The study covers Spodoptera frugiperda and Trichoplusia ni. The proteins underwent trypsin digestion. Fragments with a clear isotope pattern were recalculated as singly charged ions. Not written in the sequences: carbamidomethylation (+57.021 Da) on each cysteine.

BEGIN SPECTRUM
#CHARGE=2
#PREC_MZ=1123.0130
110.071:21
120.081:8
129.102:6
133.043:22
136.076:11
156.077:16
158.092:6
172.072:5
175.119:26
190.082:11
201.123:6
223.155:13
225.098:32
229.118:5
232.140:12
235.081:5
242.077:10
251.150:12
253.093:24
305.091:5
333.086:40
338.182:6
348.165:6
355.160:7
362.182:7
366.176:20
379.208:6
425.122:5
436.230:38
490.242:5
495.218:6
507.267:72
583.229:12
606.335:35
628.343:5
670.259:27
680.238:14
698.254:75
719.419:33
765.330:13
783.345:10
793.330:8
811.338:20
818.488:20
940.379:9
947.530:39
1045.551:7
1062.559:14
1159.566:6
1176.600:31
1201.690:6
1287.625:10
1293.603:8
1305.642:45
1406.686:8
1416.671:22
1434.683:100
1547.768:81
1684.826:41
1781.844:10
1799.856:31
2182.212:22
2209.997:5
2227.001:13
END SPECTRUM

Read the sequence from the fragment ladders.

From precursor m/z 1123.0130 and charge 2+, the neutral mass comes to 2244.011 Da.

The y series is read from the C-terminus and starts from water plus a proton (19.018):
y1 175.119: +156.101 = R
y2 232.140: +57.021 = G
y3 379.208: +147.068 = F
y4 436.230: +57.022 = G
y5 507.267: +71.037 = A
y6 606.335: +99.068 = V
y7 719.419: +113.084 = L/I
y8 818.488: +99.069 = V
y9 947.530: +129.042 = E
y10 1062.559: +115.029 = D
y11 1176.600: +114.041 = N
y12 1305.642: +129.042 = E
y13 1434.683: +129.041 = E
y14 1547.768: +113.085 = L/I
y15 1684.826: +137.058 = H
y16 1799.856: +115.030 = maybe D
Last y ion to whole peptide (MH+): 445.16 = a gap that this step does not resolve

From the N-terminus, the b series, with one proton (1.007) as its origin:
b 333.086: +332.079 = a gap that this step does not resolve
b 698.254: +365.168 = a gap that this step does not resolve
b 811.338: +113.084 = L/I
b 940.379: +129.041 = E

b 333.086 plus y 1799.856 differs from the neutral mass plus two protons by 113.08 = L/I

Result: <332.079>L<115.030>HLEENDEVLVAGFGR, incomplete where a mass is shown. Mass does not tell L from I, so L stands for either.

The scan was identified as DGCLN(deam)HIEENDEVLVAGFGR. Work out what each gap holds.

332.079 = DGC(cam) (calculated 332.079)
115.030 = N(deam) (calculated 115.027)
The whole peptide comes to 2244.012 Da, against 2244.011 measured.

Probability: 99%
Peak assignments: H immonium = 110.07, F immonium = 120.08, C(cam) immonium = 133.04, y(1)-NH3 = 158.09, y(1) = 175.12, LN(deam)-CO internal = 201.12, HI-CO internal = 223.16, N(deam)H-CO internal = 225.10, LN(deam) internal = 229.12, y(2) = 232.14, HI internal = 251.15, N(deam)H internal = 253.09, a(3) = 305.09, b(3) = 333.09, y(3)-NH3 = 362.18, LN(deam)H internal = 366.18, y(3) = 379.21, y(4) = 436.23, y(5)-NH3 = 490.24, N(deam)HIE internal = 495.22, y(5) = 507.27, b(10)-H2O 2+ = 583.23, y(6) = 606.34, a(6) = 670.26, b(6) = 698.25, y(7) = 719.42, a(7) = 783.35, b(7)-H2O = 793.33, b(7) = 811.34, y(8) = 818.49, b(8) = 940.38, y(9) = 947.53, y(10) = 1062.56, y(11)-NH3 = 1159.57, y(11) = 1176.60, y(12)-H2O = 1287.63, y(12) = 1305.64, y(13)-H2O = 1416.67, y(13) = 1434.68, y(14) = 1547.77, y(15) = 1684.83, y(16)-H2O = 1781.84, y(16) = 1799.86